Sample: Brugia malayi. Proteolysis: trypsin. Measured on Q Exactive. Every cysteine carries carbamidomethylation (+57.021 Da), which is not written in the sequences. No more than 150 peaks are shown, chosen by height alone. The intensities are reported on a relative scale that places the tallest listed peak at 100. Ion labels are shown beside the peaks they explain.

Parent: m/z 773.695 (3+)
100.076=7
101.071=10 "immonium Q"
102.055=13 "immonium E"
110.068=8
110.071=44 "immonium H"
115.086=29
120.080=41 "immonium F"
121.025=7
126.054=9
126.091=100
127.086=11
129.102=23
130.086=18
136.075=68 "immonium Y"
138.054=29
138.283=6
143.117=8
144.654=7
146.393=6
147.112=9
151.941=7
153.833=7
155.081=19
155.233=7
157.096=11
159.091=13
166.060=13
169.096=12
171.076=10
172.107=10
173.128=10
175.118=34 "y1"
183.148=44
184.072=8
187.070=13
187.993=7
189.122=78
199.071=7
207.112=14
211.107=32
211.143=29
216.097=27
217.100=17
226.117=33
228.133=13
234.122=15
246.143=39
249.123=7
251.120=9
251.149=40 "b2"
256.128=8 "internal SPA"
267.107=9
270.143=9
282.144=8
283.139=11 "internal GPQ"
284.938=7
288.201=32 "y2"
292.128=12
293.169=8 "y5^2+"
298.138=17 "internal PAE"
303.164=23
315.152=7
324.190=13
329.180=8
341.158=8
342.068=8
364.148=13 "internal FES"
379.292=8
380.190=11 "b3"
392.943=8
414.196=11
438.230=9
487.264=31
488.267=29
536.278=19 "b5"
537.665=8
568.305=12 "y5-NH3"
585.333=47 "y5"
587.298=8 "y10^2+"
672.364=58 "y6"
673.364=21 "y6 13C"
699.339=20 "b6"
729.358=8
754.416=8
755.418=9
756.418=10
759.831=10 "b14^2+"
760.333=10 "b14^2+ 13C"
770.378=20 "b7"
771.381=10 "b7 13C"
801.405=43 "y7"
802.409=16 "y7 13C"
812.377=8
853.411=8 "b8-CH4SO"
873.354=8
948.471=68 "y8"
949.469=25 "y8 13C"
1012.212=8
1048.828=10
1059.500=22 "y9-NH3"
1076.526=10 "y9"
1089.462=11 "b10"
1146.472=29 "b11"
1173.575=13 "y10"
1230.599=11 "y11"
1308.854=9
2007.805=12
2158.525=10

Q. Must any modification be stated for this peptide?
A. Yes, the following: oxidation on M8 and deamidation on N9.

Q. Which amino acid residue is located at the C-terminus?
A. Arginine (R)

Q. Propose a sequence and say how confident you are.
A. IHEGVYAM[Oxidation]N[Deamidated]GGPQFESPAELR, probability 98%

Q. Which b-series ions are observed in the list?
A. b2, b3, b5, b6, b7, b10, b11 and b14.

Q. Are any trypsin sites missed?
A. There are none.

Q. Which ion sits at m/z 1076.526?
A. For m/z 1076.526, the assignment is y9: the last 9 residues (QFESPAELR), charge 1+.